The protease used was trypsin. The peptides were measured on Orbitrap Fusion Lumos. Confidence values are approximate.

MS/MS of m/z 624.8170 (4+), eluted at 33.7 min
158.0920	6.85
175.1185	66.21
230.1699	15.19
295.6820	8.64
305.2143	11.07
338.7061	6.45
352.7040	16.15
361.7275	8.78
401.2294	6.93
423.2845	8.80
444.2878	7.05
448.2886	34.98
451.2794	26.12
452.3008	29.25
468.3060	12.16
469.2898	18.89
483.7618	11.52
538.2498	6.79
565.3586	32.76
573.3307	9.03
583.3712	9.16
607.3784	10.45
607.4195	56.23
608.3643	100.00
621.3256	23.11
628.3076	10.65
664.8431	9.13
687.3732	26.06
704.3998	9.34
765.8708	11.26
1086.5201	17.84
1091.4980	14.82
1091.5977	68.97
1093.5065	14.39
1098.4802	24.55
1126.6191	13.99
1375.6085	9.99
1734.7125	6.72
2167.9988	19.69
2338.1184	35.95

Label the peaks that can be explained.
y1+ +R 175.1185, y2+ +K(tmtpro) 607.4195, y3++ +D 361.7275, y5++ +ED 483.7618, y8++ +SSD 628.3076, b2++ +(tmtpro)-RE 295.6820, b3+ +N 704.3998, b3++ 352.7040, b4++ +P 401.2294, b7+ +PVE 1126.6191, b8++ +D 621.3256, b9++ +S 664.8431, b11++ +SD 765.8708, y1-NH3+ 158.0920, b2-NH3+ 573.3307, b3-NH3+ 687.3732, internal PPVED 538.2498, intact tag 305.2143

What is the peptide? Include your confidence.
(tmtpro)-RENPPVEDSSDEDDK(tmtpro)R (secure, 99%)